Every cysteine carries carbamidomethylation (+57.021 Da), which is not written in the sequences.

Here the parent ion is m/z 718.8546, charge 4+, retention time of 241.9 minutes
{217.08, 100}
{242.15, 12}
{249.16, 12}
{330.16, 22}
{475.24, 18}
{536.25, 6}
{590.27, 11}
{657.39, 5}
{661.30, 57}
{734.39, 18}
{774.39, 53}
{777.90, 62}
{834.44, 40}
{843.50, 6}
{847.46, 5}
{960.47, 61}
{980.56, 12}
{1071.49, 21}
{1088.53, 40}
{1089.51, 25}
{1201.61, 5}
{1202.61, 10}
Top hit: SELYIEQDHLSADAVLQWLADYHR (highly likely)
Modified residues: none | Formula: C129H190N34O41 | Theoretical neutral mass: 2871.3828 Da | Mass error: +2.3 ppm | Intensity explained: 67% | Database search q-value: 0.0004 | Measured neutral mass: 2871.389 Da | Order not shown by the fragments: S1-E2, Y4-V15, Y22-R24
Fragment assignments:
ion	m/z
b2	217.08
y7	960.47
y5	661.30
y6	774.39
y8	1088.53
b3	330.16
y8-NH3	1071.49
y3	475.24
int. LQ	242.15
y4	590.27
y8-NH3++	536.25
y9	1201.61

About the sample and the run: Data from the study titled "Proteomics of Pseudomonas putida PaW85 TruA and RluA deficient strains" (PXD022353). Origin (species): Pseudomonas putida KT2440. Sample conditions: strain: PaW85 (KT2440 isogenic); material: whole cells; genotype: truA deletion; medium: M9 glucose + casamino acids; time: mid-log phase. enzyme=trypsin. Acquisition instrument: LTQ Orbitrap XL.